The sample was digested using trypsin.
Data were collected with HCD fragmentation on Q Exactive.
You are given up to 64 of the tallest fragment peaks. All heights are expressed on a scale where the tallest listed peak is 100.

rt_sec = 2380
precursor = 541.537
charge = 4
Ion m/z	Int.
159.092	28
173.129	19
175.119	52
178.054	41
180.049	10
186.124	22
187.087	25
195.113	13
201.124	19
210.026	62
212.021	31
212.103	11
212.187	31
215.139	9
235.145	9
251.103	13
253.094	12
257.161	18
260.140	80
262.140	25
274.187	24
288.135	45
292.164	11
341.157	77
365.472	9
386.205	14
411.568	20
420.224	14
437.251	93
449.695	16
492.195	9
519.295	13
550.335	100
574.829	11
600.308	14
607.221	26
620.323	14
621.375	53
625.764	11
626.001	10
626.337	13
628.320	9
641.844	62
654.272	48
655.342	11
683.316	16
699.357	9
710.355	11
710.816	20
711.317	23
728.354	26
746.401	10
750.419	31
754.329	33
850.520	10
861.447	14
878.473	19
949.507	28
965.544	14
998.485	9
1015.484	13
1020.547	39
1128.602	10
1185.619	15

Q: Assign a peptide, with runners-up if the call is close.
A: TWAGKEENVKAAQEALYVR [99%]

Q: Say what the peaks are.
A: imm. W at 159.092, y1 at 175.119, internal-GK at 186.124, y2-NH3 at 257.161, a2 at 260.140, y2 at 274.187, b2 at 288.135, b3-H2O at 341.157, internal-AGKE at 386.205, y3-NH3 at 420.224, y3 at 437.251, y4 at 550.335, y10^2+ at 574.829, y5 at 621.375, y17^3+ at 626.001, y17^3+ iso1 at 626.337, y6 at 750.419, y7-NH3 at 861.447, y7 at 878.473, y8 at 949.507, b9 at 1015.484, y9 at 1020.547

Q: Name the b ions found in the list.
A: b2 and b9.

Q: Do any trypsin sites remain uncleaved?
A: Number missed: 2, directly after K5 and K10.

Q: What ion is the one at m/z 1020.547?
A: The ion y9 accounts for m/z 1020.547: the last 9 residues (AAQEALYVR), charge 1+.

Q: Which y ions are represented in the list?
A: y1, y2, y3, y4, y5, y6, y7, y8, y9, y10 and y17.